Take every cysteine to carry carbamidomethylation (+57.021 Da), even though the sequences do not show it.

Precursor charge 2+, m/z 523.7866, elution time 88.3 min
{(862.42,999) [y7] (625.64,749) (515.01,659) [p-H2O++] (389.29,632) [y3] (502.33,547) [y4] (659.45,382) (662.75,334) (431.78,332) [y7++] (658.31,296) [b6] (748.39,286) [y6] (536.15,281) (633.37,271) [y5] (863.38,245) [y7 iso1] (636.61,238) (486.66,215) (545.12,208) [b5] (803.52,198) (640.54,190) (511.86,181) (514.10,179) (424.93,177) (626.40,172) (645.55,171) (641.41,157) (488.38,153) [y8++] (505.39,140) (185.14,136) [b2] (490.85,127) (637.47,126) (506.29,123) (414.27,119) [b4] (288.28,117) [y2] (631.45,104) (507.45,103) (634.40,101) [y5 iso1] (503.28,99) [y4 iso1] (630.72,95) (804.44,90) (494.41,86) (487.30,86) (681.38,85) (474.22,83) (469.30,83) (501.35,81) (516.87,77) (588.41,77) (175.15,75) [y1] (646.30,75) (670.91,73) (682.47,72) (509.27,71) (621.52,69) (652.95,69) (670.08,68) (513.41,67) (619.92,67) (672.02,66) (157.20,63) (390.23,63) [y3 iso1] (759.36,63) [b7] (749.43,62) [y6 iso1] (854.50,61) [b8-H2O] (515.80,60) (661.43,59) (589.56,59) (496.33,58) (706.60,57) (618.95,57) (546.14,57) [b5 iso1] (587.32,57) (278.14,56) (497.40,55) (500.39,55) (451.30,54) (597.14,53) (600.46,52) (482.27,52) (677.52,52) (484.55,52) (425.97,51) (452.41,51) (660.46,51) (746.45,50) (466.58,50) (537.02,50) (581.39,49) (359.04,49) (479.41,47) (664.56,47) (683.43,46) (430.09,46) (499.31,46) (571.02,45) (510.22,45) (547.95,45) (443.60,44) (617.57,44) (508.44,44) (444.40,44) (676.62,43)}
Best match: ALNDMITIR
ID confidence: secure, 99%
Modified residues: none | Formula: C44H79N13O14S | Calculated monoisotopic mass: 1045.5590 Da | Error: -0.4 ppm | Bond coverage: 8 of 8 | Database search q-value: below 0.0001 | Taxon: Magallana gigas | Observed mass: 1045.559 Da

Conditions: Biological source: Magallana gigas. Sample conditions: material: gill mitochondria; extract: phosphoprotein-enriched mitochondrial proteins. The proteins underwent trypsin digestion. Peptides were fragmented with CID. Expect fragment mass errors of up to 0.5 m/z.